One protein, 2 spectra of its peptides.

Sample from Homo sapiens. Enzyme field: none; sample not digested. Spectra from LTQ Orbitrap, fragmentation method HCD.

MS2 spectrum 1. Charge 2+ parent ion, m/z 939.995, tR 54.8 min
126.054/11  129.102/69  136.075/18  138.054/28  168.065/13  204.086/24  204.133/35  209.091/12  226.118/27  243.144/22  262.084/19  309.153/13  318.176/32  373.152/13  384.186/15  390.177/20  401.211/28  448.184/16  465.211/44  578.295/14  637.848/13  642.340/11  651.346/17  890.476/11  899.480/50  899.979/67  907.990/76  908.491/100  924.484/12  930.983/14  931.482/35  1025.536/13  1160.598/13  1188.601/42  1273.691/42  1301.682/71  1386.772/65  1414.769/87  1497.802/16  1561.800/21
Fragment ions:
m/z 204.133: y2+ +KG
m/z 318.176: y3+ +N
m/z 465.211: y4+ +M(ox)
m/z 578.295: y5+ +I
m/z 924.484: b7+
m/z 1025.536: b8+ +T
m/z 1188.601: b9+ +Y
m/z 1301.682: b10+ +L
m/z 651.346: b10++
m/z 1414.769: b11+ +I
m/z 1561.800: b12+ +M(ox)
m/z 401.211: y4-CH4SO+
m/z 448.184: y4-NH3+
m/z 642.340: b10-H2O++
m/z 1497.802: b12-CH4SO+
m/z 1160.598: a9+
m/z 1273.691: a10+
m/z 1386.772: a11+
m/z 907.990: precursor-CH4SO++
m/z 930.983: precursor-H2O++
m/z 931.482: precursor-NH3++
m/z 390.177: internal-M(ox)NK
m/z 136.075: Y immonium
m/z 908.491: precursor-CH4SO++ M+1
Suggested sequence: EAKIRYYTYLIM(ox)NKG, secure, 99%

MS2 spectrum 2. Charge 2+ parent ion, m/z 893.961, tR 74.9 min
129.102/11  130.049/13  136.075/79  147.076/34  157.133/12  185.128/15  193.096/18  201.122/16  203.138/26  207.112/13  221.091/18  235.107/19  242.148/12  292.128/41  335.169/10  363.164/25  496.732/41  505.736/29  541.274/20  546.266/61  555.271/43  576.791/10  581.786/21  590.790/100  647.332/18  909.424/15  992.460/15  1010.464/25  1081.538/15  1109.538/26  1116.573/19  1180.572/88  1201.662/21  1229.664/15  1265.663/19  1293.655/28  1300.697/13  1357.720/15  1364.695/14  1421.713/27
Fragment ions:
m/z 203.138: y2+ +AL
m/z 909.424: b7+
m/z 1010.464: b8+ +T
m/z 505.736: b8++
m/z 1109.538: b9+ +V
m/z 555.271: b9++
m/z 1180.572: b10+ +A
m/z 590.790: b10++
m/z 1293.655: b11+ +I
m/z 647.332: b11++
m/z 1364.695: b12+ +A
m/z 1421.713: b13+ +G
m/z 185.128: y2-H2O+
m/z 992.460: b8-H2O+
m/z 496.732: b8-H2O++
m/z 546.266: b9-H2O++
m/z 1116.573: b10-CH4SO+
m/z 581.786: b10-H2O++
m/z 1229.664: b11-CH4SO+
m/z 1300.697: b12-CH4SO+
m/z 1357.720: b13-CH4SO+
m/z 1081.538: a9+
m/z 1265.663: a11+
m/z 193.096: internal-GY-CO
m/z 201.122: internal-TV
m/z 207.112: internal-YA-CO
m/z 221.091: internal-GY
m/z 235.107: internal-YA
m/z 242.148: internal-LQ
m/z 292.128: internal-AGY
m/z 363.164: internal-AGYA
m/z 136.075: Y immonium
Suggested sequence: M(ox)NLQRSYTVAIAGYAL, secure, 99%

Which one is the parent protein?
Complement C3 (C3, P01024).